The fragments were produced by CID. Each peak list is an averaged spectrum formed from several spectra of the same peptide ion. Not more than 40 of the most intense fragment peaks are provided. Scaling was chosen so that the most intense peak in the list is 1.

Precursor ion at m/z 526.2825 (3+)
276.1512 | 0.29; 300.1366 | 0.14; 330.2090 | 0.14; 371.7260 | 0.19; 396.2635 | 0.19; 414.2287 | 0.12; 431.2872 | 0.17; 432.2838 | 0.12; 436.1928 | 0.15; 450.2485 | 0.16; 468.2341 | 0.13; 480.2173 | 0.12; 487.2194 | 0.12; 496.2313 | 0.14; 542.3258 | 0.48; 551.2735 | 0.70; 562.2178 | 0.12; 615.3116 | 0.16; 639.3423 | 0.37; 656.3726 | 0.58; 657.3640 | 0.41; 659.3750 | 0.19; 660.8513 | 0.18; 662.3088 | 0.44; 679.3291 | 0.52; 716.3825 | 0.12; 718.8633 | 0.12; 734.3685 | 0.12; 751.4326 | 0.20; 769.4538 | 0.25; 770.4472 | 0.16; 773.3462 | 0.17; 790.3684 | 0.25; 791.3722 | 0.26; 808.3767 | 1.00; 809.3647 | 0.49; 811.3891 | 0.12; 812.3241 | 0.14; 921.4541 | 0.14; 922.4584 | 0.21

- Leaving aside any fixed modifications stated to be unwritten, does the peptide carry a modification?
  No modifications to list.

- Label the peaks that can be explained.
  276.15 [y(2)+ +EK], 551.27 [y(4)+ +FQ], 679.33 [y(5)+ +Q], 808.38 [y(6)+ +E], 921.45 [y(7)+ +L], 542.33 [b(5)+], 656.37 [b(6)+ +N], 769.45 [b(7)+ +L], 662.31 [y(5)-NH3+], 790.37 [y(6)-H2O+], 396.26 [b(4)-H2O+], 639.34 [b(6)-NH3+], 751.43 [b(7)-H2O+], 414.23 [internal TALQ], 770.45 [b(7)+ 13C], 791.37 [y(6)-H2O+ 13C]

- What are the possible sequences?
  KTALQNLEQFQEK (very strong)

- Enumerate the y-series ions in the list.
  y2, y4, y5, y6 and y7.